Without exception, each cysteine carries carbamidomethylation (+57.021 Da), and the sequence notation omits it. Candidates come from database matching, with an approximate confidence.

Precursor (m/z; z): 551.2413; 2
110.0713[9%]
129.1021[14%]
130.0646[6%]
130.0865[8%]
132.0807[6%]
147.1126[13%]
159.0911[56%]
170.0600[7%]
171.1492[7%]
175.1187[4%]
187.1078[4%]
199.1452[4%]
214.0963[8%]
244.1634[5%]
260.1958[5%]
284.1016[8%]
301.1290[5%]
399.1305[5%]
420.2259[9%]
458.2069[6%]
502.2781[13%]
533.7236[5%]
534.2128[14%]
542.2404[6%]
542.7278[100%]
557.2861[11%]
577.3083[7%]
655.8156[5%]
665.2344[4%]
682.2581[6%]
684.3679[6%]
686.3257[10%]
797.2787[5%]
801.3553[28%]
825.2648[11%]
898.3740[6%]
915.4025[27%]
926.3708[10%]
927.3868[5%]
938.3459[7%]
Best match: WNDEHCLK, probability 99%
Molecular formula: C47H68N14O15S
Monoisotopic mass: 1100.4709 Da
Share of listed intensity explained: 74%
Cleavages seen: 7 of 7
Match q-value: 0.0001
Source protein: P-selectin (SELP, P16109)
Position in protein: 145-152
Organism: Homo sapiens
Residues the ladder does not order: none
Marked peaks: y1 at 147.1126 | y2 at 260.1958 | y3 at 420.2259 | y4 at 557.2861 | y5 at 686.3257 | y6 at 801.3553 | y7 at 915.4025 | y7 2+ at 458.2069 | b2 at 301.1290 | b5 at 682.2581 | y1-H2O at 129.1021 | y1-NH3 at 130.0865 | y7-NH3 at 898.3740 | b2-NH3 at 284.1016 | b3-NH3 at 399.1305 | b5-NH3 at 665.2344 | b6-NH3 at 825.2648 | b7-NH3 at 938.3459 | precursor-H2O 2+ at 542.2404 | precursor-NH3 2+ at 542.7278 | imm H at 110.0713 | imm W at 159.0911

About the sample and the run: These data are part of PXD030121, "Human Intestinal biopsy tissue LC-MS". The sample analysed here came from Homo sapiens. Proteomic analysis of colon biopsy tissue from ulcerative colitis patients, comparing responders and non-responders to infliximab, and severe versus mild disease without infliximab history. The aim is to identify candidate drug targets and predictors of non-response to infliximab. Conditions of this sample: material: colon biopsy tissue; clinical group: severe ulcerative colitis; treatment: none (no infliximab history). Proteolytic enzyme: trypsin. Acquisition details: instrument Orbitrap Exploris 480, fragmentation HCD.